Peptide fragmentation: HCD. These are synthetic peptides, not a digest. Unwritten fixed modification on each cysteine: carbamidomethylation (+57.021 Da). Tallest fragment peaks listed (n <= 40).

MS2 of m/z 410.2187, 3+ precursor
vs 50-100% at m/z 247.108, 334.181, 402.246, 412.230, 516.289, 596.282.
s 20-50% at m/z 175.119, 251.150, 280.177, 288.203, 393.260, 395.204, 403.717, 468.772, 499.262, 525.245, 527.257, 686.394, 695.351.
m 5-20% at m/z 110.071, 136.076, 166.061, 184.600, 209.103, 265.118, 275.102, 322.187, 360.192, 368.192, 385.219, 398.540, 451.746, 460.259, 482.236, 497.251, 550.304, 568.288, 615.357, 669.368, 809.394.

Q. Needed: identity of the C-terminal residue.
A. Arginine, symbol R.

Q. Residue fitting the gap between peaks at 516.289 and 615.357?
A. Peak-to-peak difference 99.068; matches valine (V), residue mass 99.068.

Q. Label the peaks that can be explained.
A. y1 = 175.119; y2 = 288.203; y3 = 402.246; y4 = 516.289; y5 = 615.357; y6 = 686.394; y7^2 = 412.230; y8^2 = 468.772; y9^2 = 550.304; y3-17 = 385.219; y4-17 = 499.262; y6-17 = 669.368; y7-17^2 = 403.717; y8-17^2 = 460.259; b2-18 = 275.102; b4-18 = 525.245; b5-18 = 596.282; b6-18 = 695.351; b7-18 = 809.394; a2 = 265.118; int(HA) = 209.103; int(IH) = 251.150; int(IHA) = 322.187; imm(H) = 110.071; imm(Y) = 136.076

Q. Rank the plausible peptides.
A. EYIHAVNNLR, 0.99